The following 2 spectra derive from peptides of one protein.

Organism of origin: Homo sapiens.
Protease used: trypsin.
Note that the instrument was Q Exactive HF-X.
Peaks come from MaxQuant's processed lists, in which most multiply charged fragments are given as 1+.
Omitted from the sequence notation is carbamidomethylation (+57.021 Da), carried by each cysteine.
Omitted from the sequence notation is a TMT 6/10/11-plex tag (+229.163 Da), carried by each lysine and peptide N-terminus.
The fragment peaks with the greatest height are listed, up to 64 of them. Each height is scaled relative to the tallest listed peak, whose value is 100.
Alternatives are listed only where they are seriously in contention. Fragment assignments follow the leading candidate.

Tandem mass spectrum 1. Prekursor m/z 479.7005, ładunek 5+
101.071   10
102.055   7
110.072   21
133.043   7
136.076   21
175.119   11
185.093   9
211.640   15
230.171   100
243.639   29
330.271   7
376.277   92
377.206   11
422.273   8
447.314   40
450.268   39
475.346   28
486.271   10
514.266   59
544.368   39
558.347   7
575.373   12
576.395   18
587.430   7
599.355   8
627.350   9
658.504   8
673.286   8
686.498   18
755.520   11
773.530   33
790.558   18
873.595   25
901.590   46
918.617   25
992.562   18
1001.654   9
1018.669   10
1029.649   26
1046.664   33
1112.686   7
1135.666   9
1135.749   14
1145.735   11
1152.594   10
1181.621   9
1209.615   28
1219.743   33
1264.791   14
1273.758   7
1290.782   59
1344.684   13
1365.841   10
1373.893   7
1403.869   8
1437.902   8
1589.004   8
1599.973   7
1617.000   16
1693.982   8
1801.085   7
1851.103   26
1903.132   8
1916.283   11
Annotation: y1 376.28; y2 475.35; y3 576.40; y6 1135.75; y7 1264.79; y7(3+) 422.27; y8 1365.84; b1 587.43; b2 686.50; b3 773.53; b4 901.59; b5 1029.65; b8 1617.00; b3-H2O 755.52; b6-H2O 1112.69; b8-NH3 1599.97; b10-H2O 1801.09; b11-NH3 1903.13; a2 658.50; a4 873.60; a5 1001.65; a8 1589.00; imm Q 101.07; imm E 102.06; tag ion 230.17
Match: KVSQQTEKTTTVK 99%

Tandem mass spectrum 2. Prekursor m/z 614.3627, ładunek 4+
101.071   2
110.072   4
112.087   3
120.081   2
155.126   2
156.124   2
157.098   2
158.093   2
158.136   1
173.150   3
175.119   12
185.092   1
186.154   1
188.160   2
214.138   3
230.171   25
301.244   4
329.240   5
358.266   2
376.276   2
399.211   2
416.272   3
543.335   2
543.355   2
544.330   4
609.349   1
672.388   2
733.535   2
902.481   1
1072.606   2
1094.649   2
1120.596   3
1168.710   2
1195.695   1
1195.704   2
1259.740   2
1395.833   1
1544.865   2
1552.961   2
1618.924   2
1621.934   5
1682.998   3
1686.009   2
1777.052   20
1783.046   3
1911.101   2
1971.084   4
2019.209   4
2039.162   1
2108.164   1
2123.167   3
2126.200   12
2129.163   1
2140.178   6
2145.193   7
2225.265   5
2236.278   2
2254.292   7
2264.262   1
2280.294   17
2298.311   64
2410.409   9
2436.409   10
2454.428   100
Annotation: y1 175.12; y7 1094.65; y8 1195.70; y9 1552.96; y11 1783.05; y12 1911.10; y13 2039.16; y14 2126.20; b1 329.24; b2 416.27; b3 544.33; b4 672.39; b6 902.48; b7 1259.74; b12 2019.21; y1-NH3 158.09; b10-H2O 1544.87; a1 301.24; prec 2454.43; imm Q 101.07; imm R-NH3 112.09; imm F 120.08; tag ion 230.17
Match: VSQQTEKTTTVKFNR 99%

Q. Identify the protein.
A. Programmed cell death protein 5 (PDCD5, O14737).

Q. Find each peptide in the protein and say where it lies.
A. KVSQQTEKTTTVK (98-110), VSQQTEKTTTVKFNR (99-113).

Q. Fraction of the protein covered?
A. Coverage by residue: 16 of 125 (13%).